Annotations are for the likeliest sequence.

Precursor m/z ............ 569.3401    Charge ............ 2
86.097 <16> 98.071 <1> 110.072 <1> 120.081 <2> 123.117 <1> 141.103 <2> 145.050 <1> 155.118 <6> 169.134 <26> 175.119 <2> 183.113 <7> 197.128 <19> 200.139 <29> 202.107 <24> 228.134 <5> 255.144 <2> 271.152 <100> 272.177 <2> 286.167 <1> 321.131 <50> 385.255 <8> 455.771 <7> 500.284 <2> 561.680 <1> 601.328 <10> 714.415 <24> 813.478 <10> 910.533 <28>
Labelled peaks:
- 175.12: y1 +R
- 272.18: y2 +P
- 385.26: y3 +L
- 500.28: y4 +D
- 601.33: y5 +T
- 714.42: y6 +I
- 813.48: y7 +V
- 910.53: y8 +P
- 455.77: y8^2
- 228.13: b2 +NL
- 255.14: y2-NH3
- 200.14: a2
- 86.10: imm L/I
Match: NLPVITDLPR 99%
Modifications: none
Calculated mass: 1136.6554 Da
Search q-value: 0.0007
Measured neutral mass: 1136.666 Da

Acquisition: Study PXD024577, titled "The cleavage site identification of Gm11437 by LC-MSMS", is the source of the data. Derived from Mus musculus. Recorded for this sample: strain: Sf9 cells; material: purified protein from culture medium (gel band); genotype: expression of mouse Gm11437-FLAG-His; extract: in-gel digestion. The proteins were cleaved with trypsin. Which instrument? Q Exactive.